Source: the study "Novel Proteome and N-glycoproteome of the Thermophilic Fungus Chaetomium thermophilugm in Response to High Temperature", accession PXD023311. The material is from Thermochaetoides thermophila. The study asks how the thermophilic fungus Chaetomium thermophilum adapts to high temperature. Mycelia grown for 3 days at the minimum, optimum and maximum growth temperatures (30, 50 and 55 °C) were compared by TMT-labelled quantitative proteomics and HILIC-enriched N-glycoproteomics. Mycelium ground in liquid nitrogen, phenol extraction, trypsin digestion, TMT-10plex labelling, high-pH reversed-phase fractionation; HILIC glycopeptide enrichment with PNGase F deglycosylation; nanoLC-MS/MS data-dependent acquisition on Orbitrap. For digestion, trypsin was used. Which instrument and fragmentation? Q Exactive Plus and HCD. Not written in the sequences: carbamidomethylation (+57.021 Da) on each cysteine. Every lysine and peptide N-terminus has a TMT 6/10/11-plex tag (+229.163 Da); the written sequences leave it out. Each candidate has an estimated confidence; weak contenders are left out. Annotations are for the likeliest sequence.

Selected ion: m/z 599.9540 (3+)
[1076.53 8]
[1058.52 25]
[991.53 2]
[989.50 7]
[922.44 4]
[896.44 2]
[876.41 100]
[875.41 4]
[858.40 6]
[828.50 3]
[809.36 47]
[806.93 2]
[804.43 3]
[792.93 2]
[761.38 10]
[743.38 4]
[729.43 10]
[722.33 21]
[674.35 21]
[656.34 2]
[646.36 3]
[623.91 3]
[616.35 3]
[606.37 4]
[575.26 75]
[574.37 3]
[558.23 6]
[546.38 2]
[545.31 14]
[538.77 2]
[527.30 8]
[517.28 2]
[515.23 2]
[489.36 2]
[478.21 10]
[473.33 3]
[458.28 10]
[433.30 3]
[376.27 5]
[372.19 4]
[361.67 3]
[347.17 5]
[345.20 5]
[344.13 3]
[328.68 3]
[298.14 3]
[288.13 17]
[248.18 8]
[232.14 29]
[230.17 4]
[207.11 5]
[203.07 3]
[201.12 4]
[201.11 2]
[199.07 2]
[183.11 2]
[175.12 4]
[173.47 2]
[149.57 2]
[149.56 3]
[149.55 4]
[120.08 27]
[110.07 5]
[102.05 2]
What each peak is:
175.12,y1 +R
232.14,y2 +G
347.17,y3 +D
478.21,y4 +M
575.26,y5 +P
288.13,y5^2
722.33,y6 +F
361.67,y6^2
809.36,y7 +S
922.44,y8 +I
345.20,b1 +D
458.28,b2 +L
545.31,b3 +S
674.35,b4 +E
761.38,b5 +S
876.41,b6 +D
989.50,b7 +I
1076.53,b8 +S
558.23,y5-NH3
527.30,b3-H2O
656.34,b4-H2O
743.38,b5-H2O
858.40,b6-H2O
1058.52,b8-H2O
646.36,a4
183.11,LS-H2O internal
201.12,LS internal
203.07,SD internal
344.13,PMD internal
102.05,imm E
120.08,imm F
230.17,whole tag
ID: DLSESDISFPMDGR, confident, 99%
Molecular formula: C73[13C]4H121N18[15N]O28S
Precursor mass error: -2.9 ppm
Share of listed intensity explained: 82%
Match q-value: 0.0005
Precursor neutral mass: 1796.840 Da